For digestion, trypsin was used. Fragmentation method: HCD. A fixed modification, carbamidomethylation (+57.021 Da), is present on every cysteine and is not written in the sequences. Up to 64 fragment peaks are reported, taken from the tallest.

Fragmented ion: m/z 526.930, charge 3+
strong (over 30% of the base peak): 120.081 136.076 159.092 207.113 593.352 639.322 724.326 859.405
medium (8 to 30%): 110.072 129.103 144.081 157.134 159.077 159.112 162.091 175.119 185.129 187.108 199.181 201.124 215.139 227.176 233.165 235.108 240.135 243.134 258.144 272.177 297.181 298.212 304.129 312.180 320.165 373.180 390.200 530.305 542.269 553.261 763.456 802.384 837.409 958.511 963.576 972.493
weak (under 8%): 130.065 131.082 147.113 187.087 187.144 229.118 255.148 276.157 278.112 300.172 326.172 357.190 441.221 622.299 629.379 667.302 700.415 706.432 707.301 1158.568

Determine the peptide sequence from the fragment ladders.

The precursor's neutral mass is 1577.768 Da, given m/z 526.930 and charge 3+.

The y ladder begins at 19.018 (water plus a proton) and is read from the C-terminus:
y1 175.119: +156.101 = R
y2 312.180: +137.061 = H
y3 441.221: +129.041 = E
y4 542.269: +101.048 = T
y5 639.322: +97.053 = P
y6 802.384: +163.062 = Y
y7 859.405: +57.021 = G
y8 972.493: +113.088 = L/I
y9 1158.568: +186.075 = W
Remainder from the last y ion to MH+: 420.21 = unidentified residues

Reading, N- to C-terminus: [420.21]WLGYPTEHR (unresolved stretches are given as masses). I and L are not distinguished.

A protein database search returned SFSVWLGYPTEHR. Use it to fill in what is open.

420.21 Da is SFSV, whose residues add up to 420.201.
Its calculated mass is 1577.763 Da, and the precursor gives 1577.768.

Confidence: confident
Fragment assignments: 110.072 Imm-H; 120.081 Imm-F; 136.076 Imm-Y; 159.092 Imm-W; 159.112 internal-SV-28; 175.119 y1; 187.108 internal-SV; 207.113 a2; 235.108 b2; 272.177 internal-WL-28; 300.172 internal-WL; 304.129 b3-18; 312.180 y2; 320.165 y5(2+); 357.190 internal-WLG; 441.221 y3; 542.269 y4; 622.299 y5-17; 639.322 y5; 802.384 y6; 859.405 y7; 972.493 y8; 1158.568 y9
Looks chimeric with: ASVDIESLGIPAHLR/3 at m/z 526.63, with 159.077 b2; 258.144 b3; 593.352 y5; 706.432 y6; 763.456 y7; 963.576 y9